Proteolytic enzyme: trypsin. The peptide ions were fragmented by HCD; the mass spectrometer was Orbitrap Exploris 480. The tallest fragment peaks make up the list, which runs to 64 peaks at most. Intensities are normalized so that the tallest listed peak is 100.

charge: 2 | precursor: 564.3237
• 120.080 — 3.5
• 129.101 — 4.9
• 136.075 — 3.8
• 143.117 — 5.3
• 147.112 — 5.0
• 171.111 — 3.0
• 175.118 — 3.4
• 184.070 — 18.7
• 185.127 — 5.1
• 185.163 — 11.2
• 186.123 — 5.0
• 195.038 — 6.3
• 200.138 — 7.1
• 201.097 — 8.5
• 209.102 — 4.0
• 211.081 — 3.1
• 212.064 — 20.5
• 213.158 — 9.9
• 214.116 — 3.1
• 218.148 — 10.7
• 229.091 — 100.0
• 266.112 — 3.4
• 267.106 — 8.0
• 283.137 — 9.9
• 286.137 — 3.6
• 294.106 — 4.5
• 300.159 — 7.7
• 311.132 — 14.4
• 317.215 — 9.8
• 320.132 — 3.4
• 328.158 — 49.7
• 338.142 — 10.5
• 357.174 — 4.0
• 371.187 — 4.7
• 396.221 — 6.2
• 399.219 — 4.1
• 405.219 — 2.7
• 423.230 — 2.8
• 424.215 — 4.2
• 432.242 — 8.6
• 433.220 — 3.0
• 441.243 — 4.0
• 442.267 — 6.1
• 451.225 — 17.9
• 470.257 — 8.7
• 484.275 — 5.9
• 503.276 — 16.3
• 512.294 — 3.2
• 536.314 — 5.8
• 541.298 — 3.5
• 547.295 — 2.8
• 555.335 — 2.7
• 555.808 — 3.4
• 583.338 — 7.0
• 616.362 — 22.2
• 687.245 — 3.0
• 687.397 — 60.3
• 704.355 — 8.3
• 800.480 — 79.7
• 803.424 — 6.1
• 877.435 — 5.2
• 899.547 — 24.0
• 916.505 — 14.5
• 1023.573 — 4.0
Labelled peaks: 129.101 y1-H2O | 143.117 int VA-CO | 147.112 y1 | 171.111 int VA | 185.127 int LA | 185.163 int VL-CO | 186.123 int NV-CO | 200.138 y2-H2O | 201.097 a2 | 211.081 b2-H2O | 212.064 b2-NH3 | 213.158 int VL | 214.116 int NV | 218.148 y2 | 229.091 b2 | 286.137 int ADV | 311.132 b3-NH3 | 317.215 y3 | 328.158 b3 | 357.174 int ADVA | 371.187 int ALAD | 399.219 int LADV | 423.230 b4-H2O | 424.215 b4-NH3 | 432.242 y4 | 441.243 b4 | 503.276 y5 | 555.808 parent-NH3^2 | 616.362 y6 | 687.397 y7 | 800.480 y8 | 899.547 y9
Ranked matches:
1. NNVLALADVAK [95%]
Chemical formula: C49H86N14O16
Bond coverage: 9 of 10
Neutral mass: 1126.633 Da
Residues the ladder does not order: none